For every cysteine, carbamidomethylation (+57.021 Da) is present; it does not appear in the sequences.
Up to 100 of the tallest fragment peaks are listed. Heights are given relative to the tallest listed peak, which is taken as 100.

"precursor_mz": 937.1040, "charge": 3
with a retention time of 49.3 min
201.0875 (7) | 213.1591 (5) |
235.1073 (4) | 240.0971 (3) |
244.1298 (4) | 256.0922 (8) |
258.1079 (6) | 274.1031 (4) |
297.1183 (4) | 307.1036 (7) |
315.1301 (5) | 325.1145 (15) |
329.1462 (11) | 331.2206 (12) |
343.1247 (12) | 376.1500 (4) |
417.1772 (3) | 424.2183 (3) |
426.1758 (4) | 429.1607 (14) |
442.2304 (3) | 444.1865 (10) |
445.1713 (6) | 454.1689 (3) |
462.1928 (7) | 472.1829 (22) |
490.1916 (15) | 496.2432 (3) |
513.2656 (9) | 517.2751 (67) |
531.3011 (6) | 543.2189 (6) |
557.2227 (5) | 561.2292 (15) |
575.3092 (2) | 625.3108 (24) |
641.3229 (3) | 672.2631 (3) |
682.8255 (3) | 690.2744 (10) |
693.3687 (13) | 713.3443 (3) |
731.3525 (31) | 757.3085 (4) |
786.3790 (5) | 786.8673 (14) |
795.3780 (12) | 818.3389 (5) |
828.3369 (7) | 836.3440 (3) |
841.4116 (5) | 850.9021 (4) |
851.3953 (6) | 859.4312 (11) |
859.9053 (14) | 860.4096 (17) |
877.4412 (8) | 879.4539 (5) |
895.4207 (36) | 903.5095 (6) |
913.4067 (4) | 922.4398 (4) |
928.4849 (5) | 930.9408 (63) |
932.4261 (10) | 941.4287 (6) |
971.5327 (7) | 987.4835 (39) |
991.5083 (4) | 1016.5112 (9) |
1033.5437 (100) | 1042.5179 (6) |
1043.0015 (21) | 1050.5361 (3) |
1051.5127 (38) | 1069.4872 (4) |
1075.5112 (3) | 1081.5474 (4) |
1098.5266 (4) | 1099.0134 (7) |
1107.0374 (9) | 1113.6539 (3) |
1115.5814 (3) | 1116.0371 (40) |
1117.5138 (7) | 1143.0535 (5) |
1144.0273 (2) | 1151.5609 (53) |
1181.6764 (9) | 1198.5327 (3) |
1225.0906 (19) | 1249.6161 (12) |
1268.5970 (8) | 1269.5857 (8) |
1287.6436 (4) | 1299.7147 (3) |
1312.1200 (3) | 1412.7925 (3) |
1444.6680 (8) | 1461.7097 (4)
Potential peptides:
* EGSSFAEQLAAEQPDTDPYLEAERR: 0.99
Modified residues: none
Elemental formula: C119H181N33O46
Cleavages seen: 17 of 24
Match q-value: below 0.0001
Protein: DUF5709 domain-containing protein (FRAAL1477, Q0RQP0)
Position in protein: 64-88
Organism: Frankia alni
Observed mass: 2808.290 Da
Order not shown by the fragments: E1-G2, T16-D17, P18-E21, A22-E23
Matched peaks: 201.0875 = int AE, 235.1073 = int SF, 240.0971 = int EQ-H2O, 256.0922 = b(3)-H2O, 258.1079 = int EQ, 274.1031 = b(3), 329.1462 = int AEQ, 331.2206 = y(2), 343.1247 = b(4)-H2O, 376.1500 = int DPY, 429.1607 = int PDTD, 442.2304 = int AEQL, 490.1916 = b(5)-H2O, 517.2751 = y(8)²⁺, 531.3011 = y(4), 561.2292 = b(6)-H2O, 625.3108 = y(10)²⁺, 682.8255 = y(11)²⁺, 690.2744 = b(7)-H2O, 731.3525 = y(12)²⁺, 786.3790 = y(13)-H2O²⁺, 786.8673 = y(13)-NH3²⁺, 795.3780 = y(13)²⁺, 818.3389 = b(8)-H2O, 836.3440 = b(8), 850.9021 = y(14)-H2O²⁺, 851.3953 = y(14)-NH3²⁺, 859.9053 = y(14)²⁺, 860.4096 = y(14)²⁺ isotope, 895.4207 = y(15)²⁺, 930.9408 = y(16)²⁺, 987.4835 = y(17)²⁺, 1016.5112 = y(8)-NH3, 1033.5437 = y(8), 1042.5179 = y(18)-H2O²⁺, 1043.0015 = y(18)-NH3²⁺, 1051.5127 = y(18)²⁺, 1107.0374 = y(19)-H2O²⁺, 1116.0371 = y(19)²⁺, 1151.5609 = y(20)²⁺, 1225.0906 = y(21)²⁺, 1249.6161 = y(10), 1268.5970 = y(22)²⁺, 1312.1200 = y(23)²⁺, 1444.6680 = y(12)-NH3, 1461.7097 = y(12)

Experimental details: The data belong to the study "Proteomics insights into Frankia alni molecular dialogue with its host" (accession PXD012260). Material from Frankia alni ACN14a was analysed. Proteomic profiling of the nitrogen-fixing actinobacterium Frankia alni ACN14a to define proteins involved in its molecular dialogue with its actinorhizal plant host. Recorded for this sample: strain: ACN14a. Enzyme used for proteolysis: trypsin. Acquisition instrument: Q Exactive.